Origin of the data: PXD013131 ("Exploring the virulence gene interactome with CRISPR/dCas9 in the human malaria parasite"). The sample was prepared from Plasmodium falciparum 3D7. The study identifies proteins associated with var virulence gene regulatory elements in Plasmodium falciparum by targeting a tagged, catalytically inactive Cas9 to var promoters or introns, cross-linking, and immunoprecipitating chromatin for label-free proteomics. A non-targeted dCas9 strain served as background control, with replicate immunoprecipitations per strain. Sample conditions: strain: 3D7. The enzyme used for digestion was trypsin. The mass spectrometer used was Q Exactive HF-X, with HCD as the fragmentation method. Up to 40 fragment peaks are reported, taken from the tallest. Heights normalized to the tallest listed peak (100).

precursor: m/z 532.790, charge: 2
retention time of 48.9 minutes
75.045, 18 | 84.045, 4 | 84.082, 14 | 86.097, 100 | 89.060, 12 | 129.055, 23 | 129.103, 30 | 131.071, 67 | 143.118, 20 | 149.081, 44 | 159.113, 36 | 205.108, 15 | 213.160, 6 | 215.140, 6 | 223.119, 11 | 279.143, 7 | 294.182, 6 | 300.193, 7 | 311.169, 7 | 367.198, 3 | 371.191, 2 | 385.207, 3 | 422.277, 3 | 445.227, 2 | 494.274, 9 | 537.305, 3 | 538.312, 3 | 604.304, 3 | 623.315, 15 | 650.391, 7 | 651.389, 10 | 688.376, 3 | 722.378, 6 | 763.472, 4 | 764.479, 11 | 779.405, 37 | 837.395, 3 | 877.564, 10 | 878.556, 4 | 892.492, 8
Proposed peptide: ATIGVEFATR, firm
PTMs: none; Share of listed intensity explained: 31%; Cleavages seen: 5 of 9; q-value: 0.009; Measured neutral mass: 1063.565 Da; Residues the ladder does not order: A1-T2, F7-R10
Assigned peaks: imm E-H2O = 84.045, imm L/I = 86.097, y4 = 494.274, y5 = 623.315, y6 = 722.378, y7 = 779.405, y8 = 892.492
Probably mixed in: SVIILDKFK/2 at m/z 531.83, with y2 = 294.182, b3 = 300.193, y3 = 422.277, y4 = 537.305, y5 = 650.391, y6 = 763.472